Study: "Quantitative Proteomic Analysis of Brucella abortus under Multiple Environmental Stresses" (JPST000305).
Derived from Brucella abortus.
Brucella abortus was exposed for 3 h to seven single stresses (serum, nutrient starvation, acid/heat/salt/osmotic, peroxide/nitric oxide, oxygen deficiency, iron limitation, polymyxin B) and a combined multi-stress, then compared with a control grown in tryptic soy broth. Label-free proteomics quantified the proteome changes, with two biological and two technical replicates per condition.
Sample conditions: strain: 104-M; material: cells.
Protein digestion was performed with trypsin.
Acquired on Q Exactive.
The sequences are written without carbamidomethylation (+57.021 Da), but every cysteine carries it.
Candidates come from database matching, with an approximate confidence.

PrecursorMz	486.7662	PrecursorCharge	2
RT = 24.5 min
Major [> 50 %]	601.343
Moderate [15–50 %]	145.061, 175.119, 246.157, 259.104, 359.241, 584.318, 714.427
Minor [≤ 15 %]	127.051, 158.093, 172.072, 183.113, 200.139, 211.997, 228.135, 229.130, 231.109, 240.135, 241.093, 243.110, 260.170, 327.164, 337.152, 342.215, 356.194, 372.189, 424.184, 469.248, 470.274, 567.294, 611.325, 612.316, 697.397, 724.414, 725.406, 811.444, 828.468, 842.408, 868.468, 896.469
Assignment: SGNLNQLAR - 0.99
PTMs: none | Elemental formula: C39H69N15O14 | Calculated monoisotopic mass: 971.5148 Da | Precursor error: +3.1 ppm | Intensity explained: 81% | Backbone bonds with an ion: 6 of 8 | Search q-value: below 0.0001 | Protein match: Peptidyl-prolyl cis-trans isomerase, hypothetical (BruAb1_0703, Q57E56) | Protein positions: 63-71 | Species: Brucella abortus
Matched peaks: b2-H2O at 127.051, b2 at 145.061, y1-NH3 at 158.093, GN internal at 172.072, y1 at 175.119, NL-CO internal at 200.139, NL internal at 228.135, y2-NH3 at 229.130, a3 at 231.109, b3-H2O at 241.093, NQ internal at 243.110, y2 at 246.157, b3 at 259.104, y3-NH3 at 342.215, LNQ internal at 356.194, y3 at 359.241, b4 at 372.189, y4-NH3 at 470.274, y5-NH3 at 584.318, y5 at 601.343, y6-NH3 at 697.397, y6 at 714.427, y7-NH3 at 811.444, y7 at 828.468, y8-NH3 at 868.468